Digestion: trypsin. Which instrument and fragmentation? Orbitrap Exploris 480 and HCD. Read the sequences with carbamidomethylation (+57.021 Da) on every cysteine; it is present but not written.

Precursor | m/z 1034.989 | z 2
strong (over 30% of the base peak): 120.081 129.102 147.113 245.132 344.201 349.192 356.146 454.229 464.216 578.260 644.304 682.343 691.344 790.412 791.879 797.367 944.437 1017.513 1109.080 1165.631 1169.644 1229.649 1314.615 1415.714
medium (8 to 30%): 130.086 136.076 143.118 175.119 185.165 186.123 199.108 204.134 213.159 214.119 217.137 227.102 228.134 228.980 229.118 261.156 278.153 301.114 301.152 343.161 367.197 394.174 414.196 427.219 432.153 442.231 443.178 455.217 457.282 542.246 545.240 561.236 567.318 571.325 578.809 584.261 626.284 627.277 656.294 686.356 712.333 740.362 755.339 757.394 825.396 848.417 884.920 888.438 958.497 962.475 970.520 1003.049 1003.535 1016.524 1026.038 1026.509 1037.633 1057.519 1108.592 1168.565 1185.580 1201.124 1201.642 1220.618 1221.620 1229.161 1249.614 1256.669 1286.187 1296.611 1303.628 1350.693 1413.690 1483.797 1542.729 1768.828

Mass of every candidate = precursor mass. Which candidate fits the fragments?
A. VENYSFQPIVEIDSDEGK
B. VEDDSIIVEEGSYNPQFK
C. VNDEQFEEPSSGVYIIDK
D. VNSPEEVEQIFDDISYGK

Which one? D, VNSPEEVEQIFDDISYGK. Matching b and y ions: 4 for A, 2 for B, 2 for C and 18 for D.

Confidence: near certain
Peak identities: 944.437 -> y8, 797.367 -> y7, 1314.615 -> y11, 454.229 -> y4, 682.343 -> y6, 129.102 -> y1-H2O, 120.081 -> imm(F), 356.146 -> int PEE, 147.113 -> y1, 214.119 -> b2, 1057.519 -> y9, 136.076 -> imm(Y), 204.134 -> y2, 455.217 -> int PEEV, 1413.690 -> y12, 567.318 -> y5, 1168.565 -> y10-NH3, 367.197 -> y3, 1296.611 -> y11-H2O, 1185.580 -> y10, 884.920 -> y15++, 656.294 -> b6, 443.178 -> int SPEE, 1768.828 -> y15, 301.152 -> b3, 130.086 -> y1-NH3, 1542.729 -> y13, 186.123 -> a2